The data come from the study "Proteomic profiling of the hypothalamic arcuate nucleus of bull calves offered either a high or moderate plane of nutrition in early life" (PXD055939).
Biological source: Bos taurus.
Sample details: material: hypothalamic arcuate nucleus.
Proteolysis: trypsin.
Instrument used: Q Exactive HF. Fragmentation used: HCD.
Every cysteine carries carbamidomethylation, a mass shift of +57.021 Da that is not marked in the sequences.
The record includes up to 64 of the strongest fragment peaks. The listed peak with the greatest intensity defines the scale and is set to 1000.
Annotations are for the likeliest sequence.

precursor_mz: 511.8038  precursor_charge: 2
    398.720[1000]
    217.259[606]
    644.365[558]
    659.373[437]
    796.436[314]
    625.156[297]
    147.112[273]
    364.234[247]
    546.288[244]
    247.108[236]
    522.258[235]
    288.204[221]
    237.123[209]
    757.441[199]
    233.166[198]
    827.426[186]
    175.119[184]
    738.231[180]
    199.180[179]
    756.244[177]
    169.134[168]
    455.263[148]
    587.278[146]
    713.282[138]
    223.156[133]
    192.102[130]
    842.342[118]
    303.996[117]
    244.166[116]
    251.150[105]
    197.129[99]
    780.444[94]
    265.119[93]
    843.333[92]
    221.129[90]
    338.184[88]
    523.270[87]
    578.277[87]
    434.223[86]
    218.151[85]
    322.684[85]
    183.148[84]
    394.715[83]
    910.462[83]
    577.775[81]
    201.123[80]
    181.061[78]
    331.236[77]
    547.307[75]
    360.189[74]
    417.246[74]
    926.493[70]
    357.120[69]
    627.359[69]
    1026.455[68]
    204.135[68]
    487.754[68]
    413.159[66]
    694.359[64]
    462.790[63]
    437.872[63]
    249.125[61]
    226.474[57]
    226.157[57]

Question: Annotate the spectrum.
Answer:
y1 175.119
a2 199.180
y2 288.204
b3 364.234
y6++ 398.720
y3 417.246
y7++ 455.263
y4 546.288
y5 659.373
y6 796.436

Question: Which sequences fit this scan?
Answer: LLHIEELR
Estimated probability: 0.99

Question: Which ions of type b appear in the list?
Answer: b3.

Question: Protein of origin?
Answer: RNA transcription, translation and transport factor protein (RTRAF, A0AAA9SEF9), residues 225 to 232.